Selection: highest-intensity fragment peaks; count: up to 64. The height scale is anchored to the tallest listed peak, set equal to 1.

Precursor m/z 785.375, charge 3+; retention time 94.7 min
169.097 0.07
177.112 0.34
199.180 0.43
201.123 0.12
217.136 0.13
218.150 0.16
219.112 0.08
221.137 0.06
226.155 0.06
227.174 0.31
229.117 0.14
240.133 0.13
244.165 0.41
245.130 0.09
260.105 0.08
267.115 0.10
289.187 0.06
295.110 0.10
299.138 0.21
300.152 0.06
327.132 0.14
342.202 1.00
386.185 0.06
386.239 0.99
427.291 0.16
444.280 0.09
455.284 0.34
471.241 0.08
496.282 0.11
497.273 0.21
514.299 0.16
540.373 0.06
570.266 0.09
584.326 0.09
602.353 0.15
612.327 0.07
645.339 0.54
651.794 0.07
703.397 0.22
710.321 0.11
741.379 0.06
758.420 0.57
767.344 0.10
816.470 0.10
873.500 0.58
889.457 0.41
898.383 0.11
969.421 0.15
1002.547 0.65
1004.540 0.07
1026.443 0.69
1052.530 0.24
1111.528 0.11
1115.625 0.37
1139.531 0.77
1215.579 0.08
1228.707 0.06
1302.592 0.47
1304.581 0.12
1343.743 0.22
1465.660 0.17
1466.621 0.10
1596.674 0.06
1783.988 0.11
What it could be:
#1 (pyro)-QYVGAAHGMAGIYYMLMQPAAK - confident, 99%
Theoretical neutral mass: 2353.1058 Da
Backbone bonds with an ion: 14 of 21
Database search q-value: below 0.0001
Neutral mass: 2353.103 Da
Residues whose order the peaks leave open: Q1-H7, A21-K22
Peak identities: [(386.24, "y4"), (1139.53, "b12"), (1026.44, "b11"), (758.42, "y7"), (645.34, "y6"), (1302.59, "b13"), (889.46, "y8"), (1052.53, "y9"), (497.27, "y5-17"), (299.14, "YY-28 internal"), (1465.66, "b14"), (218.15, "y2"), (514.30, "y5"), (969.42, "b10"), (327.13, "YY internal"), (217.14, "ML-28 internal"), (240.13, "PAA internal"), (201.12, "y2-17"), (898.38, "b9"), (710.32, "b7"), (1111.53, "a12"), (267.12, "YM-28 internal"), (295.11, "YM internal"), (767.34, "b8"), (245.13, "ML internal"), (570.27, "b12(2+)"), (1215.58, "y10"), (260.11, "MQ internal"), (651.79, "b13(2+)"), (169.10, "PA internal"), (289.19, "y3"), (1596.67, "b15")]

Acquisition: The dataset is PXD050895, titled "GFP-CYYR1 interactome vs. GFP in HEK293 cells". The sample was sourced from Homo sapiens. Sample details: strain: HEK293; material: cell lysate; extract: GFP-Trap affinity pull-down. Cleavage enzyme: trypsin. Spectra from Q Exactive HF-X, fragmentation method HCD.